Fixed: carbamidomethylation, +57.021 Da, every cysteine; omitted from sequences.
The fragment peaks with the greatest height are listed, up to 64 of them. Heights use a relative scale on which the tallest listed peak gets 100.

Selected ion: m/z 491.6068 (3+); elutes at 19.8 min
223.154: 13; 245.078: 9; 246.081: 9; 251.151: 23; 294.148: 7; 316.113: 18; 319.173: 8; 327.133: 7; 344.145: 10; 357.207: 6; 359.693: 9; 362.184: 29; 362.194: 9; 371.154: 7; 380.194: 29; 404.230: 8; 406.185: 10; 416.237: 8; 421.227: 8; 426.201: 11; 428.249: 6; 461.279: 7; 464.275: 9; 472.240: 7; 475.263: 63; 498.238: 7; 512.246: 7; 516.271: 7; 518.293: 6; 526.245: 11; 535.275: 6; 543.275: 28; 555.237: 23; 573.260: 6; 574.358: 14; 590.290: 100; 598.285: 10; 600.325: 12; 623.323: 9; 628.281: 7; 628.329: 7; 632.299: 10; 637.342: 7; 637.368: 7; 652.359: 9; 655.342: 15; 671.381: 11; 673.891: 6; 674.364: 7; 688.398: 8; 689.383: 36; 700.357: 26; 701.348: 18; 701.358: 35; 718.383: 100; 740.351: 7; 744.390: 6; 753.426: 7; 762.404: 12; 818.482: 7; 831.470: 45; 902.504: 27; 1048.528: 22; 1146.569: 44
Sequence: HLELYKDIDKAK - confident, 99%
PTMs: none
Monoisotopic mass: 1471.8035 Da
Error: -3.3 ppm
Intensity explained: 25%
Backbone bonds with an ion: 5 of 11
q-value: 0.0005
Protein: Mannonate dehydratase (uxuA, Q8XEG9)
Position in protein: 196-207
Observed mass: 1471.799 Da
Order not shown by the fragments: H1-L2, L4-K6, D9-K12
Assignments: 475.263 b4-H2O, 689.383 y6, 362.184 b3-H2O, 380.194 b3, 251.151 b2, 655.342 b11-NH3 2+, 574.358 y5, 223.154 a2, 671.381 y6-H2O, 344.145 int. DID, 472.240 int. KDID, 461.279 y4, 428.249 int. IDKA
Apparently also in the isolation window: QTVDEALKDAQTR (3+), giving 590.290 y5, 718.383 y6, 831.470 y7, 902.504 y8

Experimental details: The study's record names Saccharomyces cerevisiae and Escherichia coli str. K-12 substr. W3110. Recorded for this sample: extract: newly synthesised protein eluate (amino acid-blocked streptavidin beads). The sample was digested using trypsin. Spectra from Bruker Daltonics timsTOF series.